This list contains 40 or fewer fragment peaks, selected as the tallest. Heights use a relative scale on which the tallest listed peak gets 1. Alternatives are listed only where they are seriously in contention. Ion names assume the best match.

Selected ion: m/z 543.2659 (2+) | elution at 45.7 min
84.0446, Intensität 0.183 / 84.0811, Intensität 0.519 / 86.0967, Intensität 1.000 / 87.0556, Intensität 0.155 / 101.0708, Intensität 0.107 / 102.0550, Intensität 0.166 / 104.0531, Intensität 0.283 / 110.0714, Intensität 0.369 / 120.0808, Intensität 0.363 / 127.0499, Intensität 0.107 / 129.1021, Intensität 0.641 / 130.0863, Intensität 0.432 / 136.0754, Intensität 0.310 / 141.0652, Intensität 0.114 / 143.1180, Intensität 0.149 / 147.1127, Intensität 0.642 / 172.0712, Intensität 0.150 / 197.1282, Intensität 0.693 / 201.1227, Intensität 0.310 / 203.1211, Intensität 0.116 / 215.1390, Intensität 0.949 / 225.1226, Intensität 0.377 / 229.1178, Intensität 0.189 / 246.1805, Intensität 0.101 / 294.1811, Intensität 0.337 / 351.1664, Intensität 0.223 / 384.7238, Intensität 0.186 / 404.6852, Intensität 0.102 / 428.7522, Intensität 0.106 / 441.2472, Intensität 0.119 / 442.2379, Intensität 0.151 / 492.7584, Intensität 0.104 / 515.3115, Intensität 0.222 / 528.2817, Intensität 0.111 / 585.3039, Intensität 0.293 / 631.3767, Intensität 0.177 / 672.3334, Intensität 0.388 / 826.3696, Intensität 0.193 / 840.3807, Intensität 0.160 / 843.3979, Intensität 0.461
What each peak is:
147.11: y1 +K
294.18: y2 +F
441.25: y3 +F
528.28: y4 +S
585.30: y5 +G
672.33: y6 +S
843.40: y8 +GN
129.10: y1-H2O
130.09: y1-NH3
826.37: y8-NH3
225.12: b2-H2O
102.06: a1
215.14: a2
172.07: GN internal
84.04: Imm-E-H2O
84.08: Imm-K-NH3
86.10: Imm-L/I
87.06: Imm-N
120.08: Imm-F
Sequence: ELGNSGSFFK 99%
Modifications: none
Elemental formula: C49H72N12O16
Intensity explained: 64%
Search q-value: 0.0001
Observed mass: 1084.517 Da

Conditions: Sample species: Maribacter sp. MAR_2009_72. Enzyme: trypsin. Acquisition details: instrument Q Exactive HF, fragmentation HCD.